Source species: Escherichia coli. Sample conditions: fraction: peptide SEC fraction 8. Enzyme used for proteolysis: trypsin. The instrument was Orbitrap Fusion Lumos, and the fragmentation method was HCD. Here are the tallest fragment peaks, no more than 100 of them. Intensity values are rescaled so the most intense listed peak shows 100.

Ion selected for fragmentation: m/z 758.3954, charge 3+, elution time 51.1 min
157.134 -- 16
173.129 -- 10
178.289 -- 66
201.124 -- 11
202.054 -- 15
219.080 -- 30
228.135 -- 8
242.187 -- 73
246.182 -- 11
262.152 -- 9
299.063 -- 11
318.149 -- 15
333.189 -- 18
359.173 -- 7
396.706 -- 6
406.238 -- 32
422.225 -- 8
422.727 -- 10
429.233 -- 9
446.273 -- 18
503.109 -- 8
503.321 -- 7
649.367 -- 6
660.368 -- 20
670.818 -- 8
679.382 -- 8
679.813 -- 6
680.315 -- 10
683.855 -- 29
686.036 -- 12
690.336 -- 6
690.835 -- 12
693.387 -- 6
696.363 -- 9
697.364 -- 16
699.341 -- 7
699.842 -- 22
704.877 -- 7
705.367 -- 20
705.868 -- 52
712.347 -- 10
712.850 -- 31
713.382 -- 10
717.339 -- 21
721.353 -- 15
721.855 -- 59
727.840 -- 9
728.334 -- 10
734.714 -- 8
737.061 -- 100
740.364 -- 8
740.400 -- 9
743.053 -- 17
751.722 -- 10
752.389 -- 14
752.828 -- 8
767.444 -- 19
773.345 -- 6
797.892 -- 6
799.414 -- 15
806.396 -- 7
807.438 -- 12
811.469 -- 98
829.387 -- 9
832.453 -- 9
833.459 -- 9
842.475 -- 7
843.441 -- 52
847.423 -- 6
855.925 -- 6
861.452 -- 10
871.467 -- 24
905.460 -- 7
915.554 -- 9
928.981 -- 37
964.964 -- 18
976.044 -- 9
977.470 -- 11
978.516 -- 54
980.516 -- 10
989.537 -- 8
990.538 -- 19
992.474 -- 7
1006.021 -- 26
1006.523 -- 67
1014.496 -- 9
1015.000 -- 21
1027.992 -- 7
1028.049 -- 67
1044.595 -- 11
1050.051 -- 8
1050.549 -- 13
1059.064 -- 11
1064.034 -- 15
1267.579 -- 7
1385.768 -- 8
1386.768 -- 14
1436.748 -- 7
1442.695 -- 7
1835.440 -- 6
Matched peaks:
246.182: y2
173.129: y3 2+
503.321: y5
915.554: y9
1044.595: y10
807.438: y14 2+
871.467: y15 2+
928.981: y16 2+
978.516: y17 2+
1028.049: y18 2+
734.714: y19 3+
219.080: b2
318.149: b3
679.813: b11 2+
829.387: b14 2+
964.964: b17 2+
1014.496: b18 2+
1064.034: b19 2+
737.061: prec-CH4SO 3+
752.389: prec-H2O 3+
680.315: b11 2+ isotope
Possible identities:
1) AM(+15.99)VVDQFREHEGEIITGVVK, firm, 99%
Modifications: oxidation on M2; Calculated mass: 2272.1522 Da; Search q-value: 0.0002; Source protein: Transcription termination/antitermination protein NusA (nusA, P0AFF8); Organism: Escherichia coli; Measured neutral mass: 2272.164 Da; Stretches of unproven order: F7-H10, G12-I14, T16-G17